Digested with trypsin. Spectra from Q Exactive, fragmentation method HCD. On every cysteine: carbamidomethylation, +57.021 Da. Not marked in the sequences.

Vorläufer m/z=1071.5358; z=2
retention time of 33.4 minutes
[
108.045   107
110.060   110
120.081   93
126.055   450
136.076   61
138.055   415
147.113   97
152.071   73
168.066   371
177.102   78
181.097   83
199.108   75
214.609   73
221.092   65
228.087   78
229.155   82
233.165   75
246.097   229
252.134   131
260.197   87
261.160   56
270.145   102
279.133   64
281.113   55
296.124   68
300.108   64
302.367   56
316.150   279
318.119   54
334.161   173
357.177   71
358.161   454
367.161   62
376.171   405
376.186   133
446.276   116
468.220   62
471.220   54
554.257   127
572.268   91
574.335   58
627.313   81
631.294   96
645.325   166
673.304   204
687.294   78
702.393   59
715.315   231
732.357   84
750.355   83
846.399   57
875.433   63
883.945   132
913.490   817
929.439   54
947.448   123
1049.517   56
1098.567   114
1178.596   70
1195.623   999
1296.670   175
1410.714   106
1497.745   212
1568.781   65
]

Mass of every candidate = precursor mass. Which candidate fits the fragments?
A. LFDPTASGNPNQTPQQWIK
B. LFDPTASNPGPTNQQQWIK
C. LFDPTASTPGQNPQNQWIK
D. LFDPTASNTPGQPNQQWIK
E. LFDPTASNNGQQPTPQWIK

Which one? D, LFDPTASNTPGQPNQQWIK. Matches (b and y ions) = 13 for A, 15 for B, 13 for C, 19 for D and 14 for E.

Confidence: secure
Marked peaks:
120.081,Imm-F
147.113,y1
181.097,int(PT-H2O)
199.108,int(PT)
233.165,a2
252.134,int(PTA-H2O)
260.197,y2
261.160,b2
270.145,int(PTA)
357.177,int(PTAS)
376.186,b3
446.276,y3
468.220,int(QPNQ)
471.220,int(PTASN)
572.268,int(PTASNT)
574.335,y4
627.313,b6-H2O
645.325,b6
702.393,y5
732.357,b7
846.399,b8
875.433,y16-NH3^2
883.945,y16^2
913.490,y7
929.439,b9-H2O
947.448,b9
1098.567,y9
1178.596,y10-NH3
1195.623,y10
1296.670,y11
1410.714,y12
1497.745,y13
1568.781,y14